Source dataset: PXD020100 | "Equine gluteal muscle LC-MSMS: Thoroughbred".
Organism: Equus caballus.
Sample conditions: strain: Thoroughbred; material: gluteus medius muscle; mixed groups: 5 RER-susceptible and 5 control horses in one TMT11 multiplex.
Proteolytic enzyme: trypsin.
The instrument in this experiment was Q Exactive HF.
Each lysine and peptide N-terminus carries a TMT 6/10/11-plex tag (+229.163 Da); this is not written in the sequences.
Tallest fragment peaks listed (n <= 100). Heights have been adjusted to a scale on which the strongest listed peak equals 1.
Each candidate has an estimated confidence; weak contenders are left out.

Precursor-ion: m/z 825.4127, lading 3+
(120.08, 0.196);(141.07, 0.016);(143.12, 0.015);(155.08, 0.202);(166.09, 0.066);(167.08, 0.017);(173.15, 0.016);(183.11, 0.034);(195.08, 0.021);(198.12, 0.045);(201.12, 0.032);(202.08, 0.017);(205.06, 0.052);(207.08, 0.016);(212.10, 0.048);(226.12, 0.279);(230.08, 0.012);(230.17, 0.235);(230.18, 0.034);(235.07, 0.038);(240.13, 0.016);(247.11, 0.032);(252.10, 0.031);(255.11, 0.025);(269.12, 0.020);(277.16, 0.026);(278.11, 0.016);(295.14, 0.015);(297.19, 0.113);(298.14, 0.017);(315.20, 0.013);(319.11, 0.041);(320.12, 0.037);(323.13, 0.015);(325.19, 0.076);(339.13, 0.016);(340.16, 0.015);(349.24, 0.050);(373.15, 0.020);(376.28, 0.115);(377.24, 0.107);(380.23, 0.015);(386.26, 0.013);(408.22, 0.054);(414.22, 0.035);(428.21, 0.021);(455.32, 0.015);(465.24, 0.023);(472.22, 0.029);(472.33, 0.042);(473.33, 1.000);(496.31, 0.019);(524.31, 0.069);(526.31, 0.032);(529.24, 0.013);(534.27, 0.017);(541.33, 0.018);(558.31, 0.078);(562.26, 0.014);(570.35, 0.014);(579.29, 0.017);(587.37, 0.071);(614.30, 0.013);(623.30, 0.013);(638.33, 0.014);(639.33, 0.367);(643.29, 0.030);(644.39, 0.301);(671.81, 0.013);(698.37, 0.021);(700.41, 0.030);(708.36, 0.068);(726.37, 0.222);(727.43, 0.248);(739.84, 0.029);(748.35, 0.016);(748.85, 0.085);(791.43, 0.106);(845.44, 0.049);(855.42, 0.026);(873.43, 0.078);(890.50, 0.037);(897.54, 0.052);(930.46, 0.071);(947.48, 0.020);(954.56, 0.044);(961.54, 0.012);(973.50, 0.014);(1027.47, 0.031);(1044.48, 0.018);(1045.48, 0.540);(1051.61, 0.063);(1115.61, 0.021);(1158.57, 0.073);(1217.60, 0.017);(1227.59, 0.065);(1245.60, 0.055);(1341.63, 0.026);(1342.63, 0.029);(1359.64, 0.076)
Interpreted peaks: [(376.28, "y1"), (473.33, "y2"), (587.37, "y3"), (644.39, "y4"), (791.43, "y5"), (890.50, "y6"), (961.54, "y7"), (1115.61, "y9"), (558.31, "y9(2+)"), (377.24, "b1"), (524.31, "b2"), (639.33, "b3"), (726.37, "b4"), (873.43, "b5"), (930.46, "b6"), (1045.48, "b7"), (1158.57, "b8"), (1245.60, "b9"), (1359.64, "b10"), (455.32, "y2-H2O"), (570.35, "y3-NH3"), (727.43, "y5-CH4SO"), (897.54, "y7-CH4SO"), (954.56, "y8-CH4SO"), (1051.61, "y9-CH4SO"), (526.31, "y9-CH4SO(2+)"), (708.36, "b4-H2O"), (855.42, "b5-H2O"), (1027.47, "b7-H2O"), (1227.59, "b9-H2O"), (1341.63, "b10-H2O"), (349.24, "a1"), (496.31, "a2"), (698.37, "a4"), (845.44, "a5"), (1217.60, "a9"), (155.08, "internal PG"), (183.11, "internal LS-H2O"), (201.12, "internal LS"), (202.08, "internal SN"), (205.06, "internal M(+15.99)G"), (212.10, "internal NP"), (226.12, "internal PGA"), (247.11, "internal VM(+15.99)"), (269.12, "internal NPG"), (319.11, "internal M(+15.99)GN"), (320.12, "internal FGD"), (325.19, "internal PGAV"), (340.16, "internal NPGA"), (472.22, "internal PGAVM(+15.99)"), (529.24, "internal PGAVM(+15.99)G"), (120.08, "Imm-F"), (230.17, "tag ion"), (1342.63, "b10-H2O+i")]
Assignment: FFDSFGDLSNPGAVM(+15.99)GNPK (99%)
Theoretical neutral mass: 2473.2353 Da
Error: -7.7 ppm
Cleavages seen: 17 of 18
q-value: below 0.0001
Taxon: Equus caballus
Stretches of unproven order: P11-G12